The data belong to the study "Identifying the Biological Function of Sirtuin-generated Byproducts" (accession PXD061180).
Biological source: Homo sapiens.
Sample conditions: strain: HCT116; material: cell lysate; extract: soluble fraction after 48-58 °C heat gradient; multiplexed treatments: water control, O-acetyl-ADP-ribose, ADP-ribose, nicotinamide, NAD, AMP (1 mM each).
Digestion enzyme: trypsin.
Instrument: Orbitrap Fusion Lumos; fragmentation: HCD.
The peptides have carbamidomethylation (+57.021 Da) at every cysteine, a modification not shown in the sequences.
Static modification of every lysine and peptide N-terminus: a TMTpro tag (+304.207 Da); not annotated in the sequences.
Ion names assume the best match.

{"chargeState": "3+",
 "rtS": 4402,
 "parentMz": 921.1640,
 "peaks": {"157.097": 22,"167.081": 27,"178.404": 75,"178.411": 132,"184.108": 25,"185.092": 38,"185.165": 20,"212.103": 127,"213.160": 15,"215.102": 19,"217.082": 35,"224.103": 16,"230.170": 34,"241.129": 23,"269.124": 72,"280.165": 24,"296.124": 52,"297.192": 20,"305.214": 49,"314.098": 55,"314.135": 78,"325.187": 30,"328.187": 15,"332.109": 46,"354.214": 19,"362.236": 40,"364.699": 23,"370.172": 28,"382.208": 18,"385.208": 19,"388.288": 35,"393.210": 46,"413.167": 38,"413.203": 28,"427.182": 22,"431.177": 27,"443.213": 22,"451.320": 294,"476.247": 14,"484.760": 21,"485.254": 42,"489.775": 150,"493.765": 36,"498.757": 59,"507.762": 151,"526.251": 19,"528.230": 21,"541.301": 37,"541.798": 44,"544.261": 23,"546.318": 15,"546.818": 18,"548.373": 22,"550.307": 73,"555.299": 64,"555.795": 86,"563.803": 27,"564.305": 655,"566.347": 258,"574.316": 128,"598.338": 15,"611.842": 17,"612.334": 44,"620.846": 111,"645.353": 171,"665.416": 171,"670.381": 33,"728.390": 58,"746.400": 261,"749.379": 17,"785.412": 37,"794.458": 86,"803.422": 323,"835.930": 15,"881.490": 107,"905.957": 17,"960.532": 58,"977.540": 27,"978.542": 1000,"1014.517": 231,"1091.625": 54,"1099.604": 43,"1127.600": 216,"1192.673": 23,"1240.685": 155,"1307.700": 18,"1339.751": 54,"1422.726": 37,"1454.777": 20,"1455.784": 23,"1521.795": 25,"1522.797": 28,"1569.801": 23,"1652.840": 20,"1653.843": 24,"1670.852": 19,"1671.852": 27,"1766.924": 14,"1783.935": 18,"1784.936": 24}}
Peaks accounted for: 451.320 (y1 +K), 566.347 (y2 +D), 665.416 (y3 +V), 794.458 (y4 +E), 881.490 (y5 +S), 978.542 (y6 +P), 489.775 (y6²⁺), 1091.625 (y7 +L), 546.318 (y7²⁺), 1192.673 (y8 +T), 1307.700 (y9 +D), 1422.726 (y10 +D), 1521.795 (y11 +V), 362.236 (b1 +G), 574.316 (b3 +PD), 645.353 (b4 +A), 746.400 (b5 +T), 803.422 (b6 +G), 1014.517 (b8 +PN), 1127.600 (b9 +I), 1240.685 (b10 +L), 1339.751 (b11 +V), 1454.777 (b12 +D), 1569.801 (b13 +D), 1670.852 (b14 +T), 1783.935 (b15 +L), 960.532 (y6-H2O), 728.390 (b5-H2O), 785.412 (b6-H2O), 1652.840 (b14-H2O), 1766.924 (b15-NH3), 1099.604 (a9), 157.097 (internal-PS-CO), 167.081 (internal-PS-H2O), 184.108 (internal-PN-CO), 185.092 (internal-PS), 185.165 (internal-LV-CO), 212.103 (internal-PN), 213.160 (internal-LV), 215.102 (internal-VD), 217.082 (internal-DT), 269.124 (internal-GPN), 296.124 (internal-PSE-H2O), 314.098 (internal-DDT-H2O), 314.135 (internal-PSE), 325.187 (internal-PNI), 328.187 (internal-LVD), 332.109 (internal-DDT), 370.172 (internal-TGPN), 382.208 (internal-GPNI), 413.203 (internal-PSEV), 431.177 (internal-VDDT), 443.213 (internal-LVDD), 528.230 (internal-PSEVD), 305.214 (whole tag), 546.818 (y7²⁺ M+1), 1455.784 (b12 M+1), 1522.797 (y11 M+1), 1653.843 (b14-H2O M+1), 1671.852 (b14 M+1), 1784.936 (b15 M+1)
Candidate: GPDATGPNILVDDTLPSEVDK
Certainty: 0.99
Not ruled out: nothing close
PTMs: only the fixed ones
Elemental formula: C108[13C]14H199N25[15N]4O42
Theoretical neutral mass: 2760.4679 Da
Precursor mass error: +0.8 ppm
Explained intensity: 70%
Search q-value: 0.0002
Source protein: 116 kDa U5 small nuclear ribonucleoprotein component (EFTUD2, Q15029)
Residues: 736-756
Species: Homo sapiens